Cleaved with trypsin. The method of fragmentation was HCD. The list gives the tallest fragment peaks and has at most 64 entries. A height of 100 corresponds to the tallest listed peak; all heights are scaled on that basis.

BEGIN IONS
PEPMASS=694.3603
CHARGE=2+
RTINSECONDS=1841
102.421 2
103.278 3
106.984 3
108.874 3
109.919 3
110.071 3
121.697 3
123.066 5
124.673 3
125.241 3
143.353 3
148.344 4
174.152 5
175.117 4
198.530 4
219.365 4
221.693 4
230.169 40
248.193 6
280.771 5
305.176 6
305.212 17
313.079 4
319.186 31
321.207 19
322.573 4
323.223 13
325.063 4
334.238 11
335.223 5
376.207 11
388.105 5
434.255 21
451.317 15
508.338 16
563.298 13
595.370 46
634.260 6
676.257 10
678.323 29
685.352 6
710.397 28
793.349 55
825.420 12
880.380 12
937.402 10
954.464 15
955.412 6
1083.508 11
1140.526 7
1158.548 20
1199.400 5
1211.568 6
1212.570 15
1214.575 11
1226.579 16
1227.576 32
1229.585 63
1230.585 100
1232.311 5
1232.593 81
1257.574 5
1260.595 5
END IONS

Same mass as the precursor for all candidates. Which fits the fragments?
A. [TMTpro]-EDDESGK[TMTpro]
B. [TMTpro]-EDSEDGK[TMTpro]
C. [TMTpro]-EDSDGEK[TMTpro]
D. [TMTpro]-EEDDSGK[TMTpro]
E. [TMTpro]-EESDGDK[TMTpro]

D

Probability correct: 0.99
Peaks accounted for:
  793.349 b4
  595.370 y3
  678.323 b3
  710.397 y4
  434.255 b1
  305.212 whole tag
  508.338 y2
  954.464 y6
  451.317 y1
  563.298 b2
  880.380 b5
  825.420 y5
  937.402 b6
  685.352 precursor-H2O++